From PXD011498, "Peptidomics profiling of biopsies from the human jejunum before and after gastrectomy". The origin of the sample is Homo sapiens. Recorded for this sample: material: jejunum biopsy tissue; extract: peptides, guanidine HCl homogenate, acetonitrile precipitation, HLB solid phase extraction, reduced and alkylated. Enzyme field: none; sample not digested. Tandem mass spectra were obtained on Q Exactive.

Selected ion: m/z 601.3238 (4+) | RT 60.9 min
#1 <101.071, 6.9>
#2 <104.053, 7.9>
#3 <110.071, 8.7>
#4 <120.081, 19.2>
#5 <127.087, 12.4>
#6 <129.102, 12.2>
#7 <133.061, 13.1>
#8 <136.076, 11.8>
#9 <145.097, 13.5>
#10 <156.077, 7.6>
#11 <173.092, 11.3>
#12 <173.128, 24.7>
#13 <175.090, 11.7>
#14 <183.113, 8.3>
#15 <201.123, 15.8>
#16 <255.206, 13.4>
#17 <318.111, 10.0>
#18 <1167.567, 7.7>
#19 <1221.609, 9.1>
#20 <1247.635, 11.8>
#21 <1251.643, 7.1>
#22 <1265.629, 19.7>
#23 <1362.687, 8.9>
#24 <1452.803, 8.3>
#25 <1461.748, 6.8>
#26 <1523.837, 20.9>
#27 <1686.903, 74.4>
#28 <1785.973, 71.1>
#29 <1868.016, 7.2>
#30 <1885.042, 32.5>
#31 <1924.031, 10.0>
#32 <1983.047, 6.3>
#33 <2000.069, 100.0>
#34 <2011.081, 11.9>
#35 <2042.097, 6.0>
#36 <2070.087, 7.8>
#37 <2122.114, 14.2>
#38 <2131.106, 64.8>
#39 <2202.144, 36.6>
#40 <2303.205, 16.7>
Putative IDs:
1) VTAMDVVYALKRQGRTLYGFGG (good)
Formula: C108H172N30O30S; Theoretical neutral mass: 2401.2576 Da; Error: +3.5 ppm; Bonds covered: 10 of 21; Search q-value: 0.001; Source protein: Histone H4 (H4C1, P62805); Species: Homo sapiens; Order taken from the database: L10-F20
Fragment annotation:
| m/z | ion |
|---|---|
| 2000.069 | y18 |
| 1686.903 | y15 |
| 1785.973 | y16 |
| 2131.106 | y19 |
| 2202.144 | y20 |
| 1885.042 | y17 |
| 173.128 | a2 |
| 1523.837 | y14 |
| 120.081 | imm. F |
| 2303.205 | y21 |
| 201.123 | b2 |
| 145.097 | internal TA-CO |
| 133.061 | y2 |
| 136.076 | imm. Y |
| 173.092 | internal TA |
| 318.111 | internal AMD |
| 183.113 | b2-H2O |
| 1452.803 | y13 |
| 104.053 | imm. M |
| 1868.016 | y17-NH3 |
| 101.071 | imm. Q |
| 1983.047 | y18-NH3 |